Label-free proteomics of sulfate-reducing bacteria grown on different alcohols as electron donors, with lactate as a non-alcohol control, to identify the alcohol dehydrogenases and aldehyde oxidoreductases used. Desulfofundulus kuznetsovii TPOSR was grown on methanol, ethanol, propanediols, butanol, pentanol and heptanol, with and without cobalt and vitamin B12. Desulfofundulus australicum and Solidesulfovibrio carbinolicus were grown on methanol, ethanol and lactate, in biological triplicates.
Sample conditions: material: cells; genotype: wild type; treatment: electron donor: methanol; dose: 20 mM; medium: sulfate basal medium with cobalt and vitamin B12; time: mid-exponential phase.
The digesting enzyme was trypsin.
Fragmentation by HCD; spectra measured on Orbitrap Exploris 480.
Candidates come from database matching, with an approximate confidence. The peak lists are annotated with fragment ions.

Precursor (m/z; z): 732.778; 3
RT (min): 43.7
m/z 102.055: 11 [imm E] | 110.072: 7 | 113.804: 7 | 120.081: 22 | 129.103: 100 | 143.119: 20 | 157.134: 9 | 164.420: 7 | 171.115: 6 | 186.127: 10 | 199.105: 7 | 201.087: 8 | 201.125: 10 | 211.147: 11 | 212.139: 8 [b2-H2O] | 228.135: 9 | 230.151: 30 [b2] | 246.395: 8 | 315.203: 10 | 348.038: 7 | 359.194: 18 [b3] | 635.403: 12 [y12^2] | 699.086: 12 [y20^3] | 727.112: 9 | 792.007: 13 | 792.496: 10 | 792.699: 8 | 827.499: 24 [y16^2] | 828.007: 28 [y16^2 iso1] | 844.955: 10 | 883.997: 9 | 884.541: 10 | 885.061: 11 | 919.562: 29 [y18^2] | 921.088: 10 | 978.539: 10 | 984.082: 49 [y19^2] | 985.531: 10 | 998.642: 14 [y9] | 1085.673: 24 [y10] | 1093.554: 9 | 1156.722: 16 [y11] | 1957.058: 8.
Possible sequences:
1) TKEALAALELASGKLELVLAR - strong
Bond coverage: 8 of 20
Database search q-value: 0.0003
Measured neutral mass: 2195.312 Da